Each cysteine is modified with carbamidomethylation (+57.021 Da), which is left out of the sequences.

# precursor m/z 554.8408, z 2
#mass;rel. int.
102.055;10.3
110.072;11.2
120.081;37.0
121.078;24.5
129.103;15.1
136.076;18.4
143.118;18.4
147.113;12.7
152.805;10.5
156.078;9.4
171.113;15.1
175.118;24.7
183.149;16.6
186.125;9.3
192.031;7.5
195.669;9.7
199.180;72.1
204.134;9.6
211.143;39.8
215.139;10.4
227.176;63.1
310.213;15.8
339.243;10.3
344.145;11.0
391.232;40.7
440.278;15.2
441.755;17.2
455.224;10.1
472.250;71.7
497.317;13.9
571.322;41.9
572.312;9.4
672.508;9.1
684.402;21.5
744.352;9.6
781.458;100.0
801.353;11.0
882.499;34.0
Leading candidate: ILTPLVPAER
Confidence: 99%
Runners-up: n/a
Modifications: none
Error: +1.7 ppm
Protein match: TCTP domain-containing protein (LOC112273942, A9RT49)
Species: Physcomitrium patens
Neutral mass: 1107.667 Da
Order not shown by the fragments: P7-E9
Fragment ions:
imm E 102.055
y1 175.118
int PL-CO 183.149
a2 199.180
int PL 211.143
int LT 215.139
b2 227.176
b3-H2O 310.213
y7++ 391.232
y8++ 441.755
y4-NH3 455.224
y4 472.250
y5 571.322
y6 684.402
y7 781.458
y8 882.499

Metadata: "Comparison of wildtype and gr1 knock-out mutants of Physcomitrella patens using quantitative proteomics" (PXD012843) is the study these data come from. The sample originates from Physcomitrium patens. The sample: material: protonema; treatment: high light; time: 1 h; mixed genotypes: wild type background (plastid roGFP2 sensor line) and gr1 knockout. Digestion of the proteins employed trypsin. Acquisition details: instrument Q Exactive, fragmentation HCD.